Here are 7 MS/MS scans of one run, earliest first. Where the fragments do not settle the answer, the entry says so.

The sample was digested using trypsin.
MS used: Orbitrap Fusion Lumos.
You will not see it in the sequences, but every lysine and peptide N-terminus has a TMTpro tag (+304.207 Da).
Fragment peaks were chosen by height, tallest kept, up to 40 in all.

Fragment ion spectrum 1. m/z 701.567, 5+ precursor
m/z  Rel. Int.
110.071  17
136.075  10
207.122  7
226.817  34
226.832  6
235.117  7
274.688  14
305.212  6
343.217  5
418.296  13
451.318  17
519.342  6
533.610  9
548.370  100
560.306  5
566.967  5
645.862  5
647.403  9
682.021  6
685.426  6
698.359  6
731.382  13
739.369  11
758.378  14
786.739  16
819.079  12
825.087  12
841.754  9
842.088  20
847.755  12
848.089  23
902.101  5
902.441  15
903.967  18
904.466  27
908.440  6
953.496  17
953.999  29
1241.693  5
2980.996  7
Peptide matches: {"LTQEQLDNFRQEVHGN(+0.98)GLSSYPHPK": 0.40}
Peak labels:
451.318 y1
548.370 y2
274.688 y2^2
685.426 y3
343.217 y3^2
560.306 y7^2
731.382 y11^2
533.610 y12^3
418.296 b1
519.342 b2
647.403 b3
903.967 b12^2
953.496 b13^2
207.122 internal-PH-CO
235.117 internal-PH
110.071 immonium H
136.075 immonium Y
305.212 intact tag
904.466 b12^2 M+1
953.999 b13^2 M+1

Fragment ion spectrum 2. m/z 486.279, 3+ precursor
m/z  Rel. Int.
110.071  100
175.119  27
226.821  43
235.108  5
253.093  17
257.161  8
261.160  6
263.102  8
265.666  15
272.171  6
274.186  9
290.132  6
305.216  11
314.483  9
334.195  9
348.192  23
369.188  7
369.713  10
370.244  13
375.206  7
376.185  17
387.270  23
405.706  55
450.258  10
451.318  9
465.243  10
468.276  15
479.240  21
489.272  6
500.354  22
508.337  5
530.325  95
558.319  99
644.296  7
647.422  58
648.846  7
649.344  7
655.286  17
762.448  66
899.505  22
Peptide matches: {"N(-17.03)GVHDFILVR": 0.70}
Peak labels:
175.119 y1
274.186 y2
387.270 y3
500.354 y4
647.422 y5
762.448 y6
899.505 y7
450.258 y7^2
558.319 b3
348.192 b4^2
405.706 b5^2
479.240 b6^2
257.161 y2-NH3
370.244 y3-NH3
530.325 a3
235.108 internal-DF-CO
253.093 internal-HD
261.160 internal-FI
263.102 internal-DF
376.185 internal-DFI
489.272 internal-DFIL
110.071 immonium H
305.216 intact tag

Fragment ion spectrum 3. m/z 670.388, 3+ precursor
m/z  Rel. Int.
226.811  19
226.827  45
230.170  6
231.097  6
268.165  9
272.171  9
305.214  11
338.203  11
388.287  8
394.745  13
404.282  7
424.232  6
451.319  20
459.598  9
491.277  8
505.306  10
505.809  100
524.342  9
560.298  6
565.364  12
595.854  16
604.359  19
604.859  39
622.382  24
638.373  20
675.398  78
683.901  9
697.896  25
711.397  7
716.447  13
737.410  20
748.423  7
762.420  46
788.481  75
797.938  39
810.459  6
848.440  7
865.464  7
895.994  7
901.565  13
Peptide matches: {"ADIAIIATAQN(+0.98)GNK": 0.99}
Order not shown by the fragments: A1-D2, A7-A9
Peak labels:
451.319 y1
565.364 y2
622.382 y3
737.410 y4
865.464 y5
491.277 b2
604.359 b3
675.398 b4
788.481 b5
901.565 b6
848.440 y5-NH3
305.214 intact tag

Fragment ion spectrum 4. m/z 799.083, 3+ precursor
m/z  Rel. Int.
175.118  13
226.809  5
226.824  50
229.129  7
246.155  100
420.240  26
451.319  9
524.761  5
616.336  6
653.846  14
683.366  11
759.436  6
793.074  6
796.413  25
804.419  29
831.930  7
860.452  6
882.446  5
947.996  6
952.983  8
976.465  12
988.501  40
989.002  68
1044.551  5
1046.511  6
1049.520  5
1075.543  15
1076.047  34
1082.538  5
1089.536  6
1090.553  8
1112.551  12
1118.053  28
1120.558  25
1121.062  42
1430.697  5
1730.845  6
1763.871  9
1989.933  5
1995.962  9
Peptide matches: {"N(+0.98)GRPFMGLQLGDATGTIDAR": 0.90}
Protein's organism: Bdellovibrio bacteriovorus
Order not shown by the fragments: G2-Q9, G11-D12, G15-D18
Peak labels:
175.118 y1
246.155 y2
804.419 y8
976.465 y10
988.501 y19^2
420.240 b1
653.846 b9^2
796.413 b12^2
831.930 b13^2
882.446 b14^2
1075.543 b18^2
229.129 y2-NH3
616.336 b3-NH3
860.452 b5-NH3
524.761 b7-NH3^2
952.983 b16-NH3^2
793.074 prec-H2O^3
989.002 y19^2 M+1
1076.047 b18^2 M+1

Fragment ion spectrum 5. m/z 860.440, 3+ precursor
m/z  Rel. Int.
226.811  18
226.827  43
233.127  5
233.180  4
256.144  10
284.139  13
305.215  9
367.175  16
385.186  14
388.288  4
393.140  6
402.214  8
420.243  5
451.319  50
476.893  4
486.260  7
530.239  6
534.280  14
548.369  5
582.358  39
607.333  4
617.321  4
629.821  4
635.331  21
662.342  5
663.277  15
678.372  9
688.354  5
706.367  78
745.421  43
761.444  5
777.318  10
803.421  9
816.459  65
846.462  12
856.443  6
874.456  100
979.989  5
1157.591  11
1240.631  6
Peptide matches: {"N(+0.98)NTAPAPWTYDNIAYMK": 0.90, "NN(+0.98)TAPAPWTYDNIAYMK": 0.05}
The fragments leave the site open.
Order not shown by the fragments: P7-W8, T9-I13
Peak labels for the leading candidate:
451.319 y1
582.358 y2
745.421 y3
816.459 y4
420.243 b1
534.280 b2
635.331 b3
706.367 b4
803.421 b5
874.456 b6
1157.591 b8
617.321 b3-H2O
688.354 b4-H2O
856.443 b6-H2O
1240.631 b9-H2O
607.333 a3
678.372 a4
846.462 a6
256.144 internal-PW-CO
284.139 internal-PW
367.175 internal-PWT-H2O
385.186 internal-PWT
393.140 internal-YDN
663.277 internal-PWTYD
777.318 internal-PWTYDN
305.215 intact tag

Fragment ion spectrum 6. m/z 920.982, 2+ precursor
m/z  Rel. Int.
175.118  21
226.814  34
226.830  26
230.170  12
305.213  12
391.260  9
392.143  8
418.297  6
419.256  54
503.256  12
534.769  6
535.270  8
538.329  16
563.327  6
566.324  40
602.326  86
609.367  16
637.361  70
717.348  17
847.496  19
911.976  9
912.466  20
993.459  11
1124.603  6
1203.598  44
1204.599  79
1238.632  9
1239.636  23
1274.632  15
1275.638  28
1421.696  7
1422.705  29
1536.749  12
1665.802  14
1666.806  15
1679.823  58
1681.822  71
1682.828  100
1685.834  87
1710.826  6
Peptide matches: {"NFAPIFEDVAQER at M+1": 0.99}
Order not shown by the fragments: P4-I5, F6-E7, A10-E12
Peak labels:
175.118 y1
503.256 y4
602.326 y5
717.348 y6
993.459 y8
1203.598 y10
1274.632 y11
1421.696 y12
419.256 b1
566.324 b2
637.361 b3
847.496 b5
1238.632 b8
391.260 a1
538.329 a2
609.367 a3
392.143 internal-FED
305.213 intact tag
1204.599 y10 M+1
1239.636 b8 M+1
1275.638 y11 M+1
1422.705 y12 M+1

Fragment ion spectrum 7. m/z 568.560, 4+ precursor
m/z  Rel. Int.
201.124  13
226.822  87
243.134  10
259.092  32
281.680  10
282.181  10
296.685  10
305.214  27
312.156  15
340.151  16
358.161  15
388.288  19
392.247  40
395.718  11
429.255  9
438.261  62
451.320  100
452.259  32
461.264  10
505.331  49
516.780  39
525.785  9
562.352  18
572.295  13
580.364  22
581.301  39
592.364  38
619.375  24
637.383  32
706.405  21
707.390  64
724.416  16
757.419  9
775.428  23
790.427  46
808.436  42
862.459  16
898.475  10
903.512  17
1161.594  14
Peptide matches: {"SLSDT(-18.01)LEEVLSSSGEK": 0.30, "SLSDTLE(-18.01)EVLSSSGEK": 0.25, "SLSDTLEE(-18.01)VLSSSGEK": 0.25}
The fragments leave the site open.
Peak labels for the leading candidate:
451.320 y1
580.364 y2
637.383 y3
724.416 y4
898.475 y6
392.247 b1
505.331 b2
592.364 b3
707.390 b4
790.427 b5
903.512 b6
1161.594 b8
562.352 y2-H2O
281.680 y2-H2O^2
619.375 y3-H2O
706.405 y4-H2O
201.124 internal-LS
243.134 internal-LE
259.092 internal-EE
312.156 internal-DT(-18.01)L
340.151 internal-EEV-H2O
358.161 internal-EEV
305.214 intact tag